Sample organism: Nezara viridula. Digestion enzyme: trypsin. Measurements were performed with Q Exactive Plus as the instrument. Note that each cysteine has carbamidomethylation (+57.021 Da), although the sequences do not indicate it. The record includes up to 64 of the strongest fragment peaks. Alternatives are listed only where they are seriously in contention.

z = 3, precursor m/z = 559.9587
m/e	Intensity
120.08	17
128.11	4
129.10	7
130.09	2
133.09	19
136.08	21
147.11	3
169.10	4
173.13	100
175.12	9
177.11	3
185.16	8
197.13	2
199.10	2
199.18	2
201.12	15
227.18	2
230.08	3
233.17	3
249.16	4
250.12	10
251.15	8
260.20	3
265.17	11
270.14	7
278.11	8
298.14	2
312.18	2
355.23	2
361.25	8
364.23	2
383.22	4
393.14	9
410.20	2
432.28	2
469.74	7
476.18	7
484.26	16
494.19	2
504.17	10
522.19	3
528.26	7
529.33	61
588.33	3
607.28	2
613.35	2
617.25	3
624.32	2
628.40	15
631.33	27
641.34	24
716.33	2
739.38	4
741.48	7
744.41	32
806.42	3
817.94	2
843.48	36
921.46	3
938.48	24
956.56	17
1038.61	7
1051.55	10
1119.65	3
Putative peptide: SIEDGGYIVLFTAHR
Confidence in the match: 99%
Modifications: none | Formula: C76H116N20O23 | Mass error: +1.2 ppm | Matched intensity: 47% | Bond coverage: 8 of 14 | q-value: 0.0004 | From protein: PABS domain-containing protein (NEZAVI_LOCUS11106, A0A9P0HGS0) | Position in protein: 44-58 | Species: Nezara viridula | Measured neutral mass: 1676.854 Da
Interpreted peaks:
ion	m/z
a2	173.13
y7	843.48
y6	744.41
y5	631.33
Y immonium	136.08
F immonium	120.08
y8	956.56
y4	484.26
b2	201.12
y1	175.12
int(DGGY)	393.14
y13²⁺	739.38
int(DGG)	230.08
y2	312.18
Likely interfering peptide: NYLHLPAEIVPATLK (3+, m/z 560.32): y1 147.11, y2 260.20, b2 278.11, y3 361.25, y4 432.28, b4 528.26, y5 529.33, y6 628.40, b5 641.34, y7 741.48, b8 938.48, y10 1038.61, b9 1051.55